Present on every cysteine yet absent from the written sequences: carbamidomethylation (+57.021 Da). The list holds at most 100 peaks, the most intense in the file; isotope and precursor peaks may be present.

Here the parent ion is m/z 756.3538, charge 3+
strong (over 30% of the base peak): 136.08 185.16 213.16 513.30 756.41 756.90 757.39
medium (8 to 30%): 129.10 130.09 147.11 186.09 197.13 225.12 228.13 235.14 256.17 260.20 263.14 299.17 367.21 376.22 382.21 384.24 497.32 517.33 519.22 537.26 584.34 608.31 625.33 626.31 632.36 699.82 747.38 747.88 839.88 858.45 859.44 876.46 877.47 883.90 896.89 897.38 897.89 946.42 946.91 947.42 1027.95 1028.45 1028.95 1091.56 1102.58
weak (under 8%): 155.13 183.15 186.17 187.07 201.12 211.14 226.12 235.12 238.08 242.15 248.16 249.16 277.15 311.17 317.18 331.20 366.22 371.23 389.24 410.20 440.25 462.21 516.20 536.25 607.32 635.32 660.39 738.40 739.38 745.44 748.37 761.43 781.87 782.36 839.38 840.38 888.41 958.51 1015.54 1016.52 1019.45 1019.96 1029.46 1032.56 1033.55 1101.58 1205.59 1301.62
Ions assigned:
y1 147.11
y2 260.20
y3 389.24
y4 517.33
y5 632.36
y6 745.44
y9 1091.56
y10 1205.59
y13++ 781.87
y14++ 839.38
y15++ 896.89
y16++ 946.42
y17++ 1027.95
b2 213.16
b3 376.22
y1-H2O 129.10
y1-NH3 130.09
y3-H2O 371.23
y8-H2O 1016.52
y9-H2O++ 537.26
y17-NH3++ 1019.45
a2 185.16
imm. Y 136.08
a2 M+1 186.17
y13++ M+1 782.36
y17-NH3++ M+1 1019.96
y17++ M+1 1028.45
y17++ M+2 1028.95
Peptide: VLYVDDNNENGCELDKEIK (very strong)
Modifications: only the fixed ones
Chemical formula: C95H151N25O37S
Monoisotopic mass: 2266.0423 Da
Error: -1.2 ppm
Bonds covered: 13 of 18

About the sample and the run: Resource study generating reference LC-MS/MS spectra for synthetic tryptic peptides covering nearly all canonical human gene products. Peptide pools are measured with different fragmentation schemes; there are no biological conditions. Sample details: run type: standard. Acquired with HCD fragmentation. The peptides are synthetic standards.